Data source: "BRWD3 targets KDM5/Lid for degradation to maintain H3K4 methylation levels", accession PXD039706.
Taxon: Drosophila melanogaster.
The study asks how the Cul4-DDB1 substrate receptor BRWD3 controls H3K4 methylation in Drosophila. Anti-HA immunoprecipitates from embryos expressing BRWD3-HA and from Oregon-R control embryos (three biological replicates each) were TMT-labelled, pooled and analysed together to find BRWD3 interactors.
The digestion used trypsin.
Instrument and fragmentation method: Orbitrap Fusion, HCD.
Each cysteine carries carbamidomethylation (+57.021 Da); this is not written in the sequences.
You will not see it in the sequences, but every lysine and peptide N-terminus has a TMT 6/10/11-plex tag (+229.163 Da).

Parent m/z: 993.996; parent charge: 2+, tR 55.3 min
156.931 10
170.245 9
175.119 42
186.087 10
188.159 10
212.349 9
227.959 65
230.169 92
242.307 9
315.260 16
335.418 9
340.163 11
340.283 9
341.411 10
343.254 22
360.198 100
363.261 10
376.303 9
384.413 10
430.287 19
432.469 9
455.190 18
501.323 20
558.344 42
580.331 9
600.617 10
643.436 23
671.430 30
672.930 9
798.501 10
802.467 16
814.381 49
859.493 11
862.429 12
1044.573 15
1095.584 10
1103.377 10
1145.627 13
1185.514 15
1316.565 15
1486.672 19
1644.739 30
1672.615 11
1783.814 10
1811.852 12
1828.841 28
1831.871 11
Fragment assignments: y1 = 175.12, y3 = 360.20, y7 = 814.38, y11 = 1185.51, y12 = 1316.57, y14 = 1486.67, y16 = 1644.74, b1 = 343.25, b2 = 430.29, b3 = 501.32, b4 = 558.34, b5 = 671.43, b6 = 802.47, b7 = 859.49, b9 = 1044.57, a1 = 315.26, a5 = 643.44, int. AN = 186.09, int. PNQ = 340.16, int. NEPN = 455.19, tag ion = 230.17
Candidate: LSAGLMGANEPNQDGQR (confidence 99%)
Modified residues: only the fixed ones
Calculated mass: 1985.9792 Da
Cleavages seen: 11 of 16
Protein's organism: Drosophila melanogaster
Stretches of unproven order: A8-N9, P11-D14, G15-Q16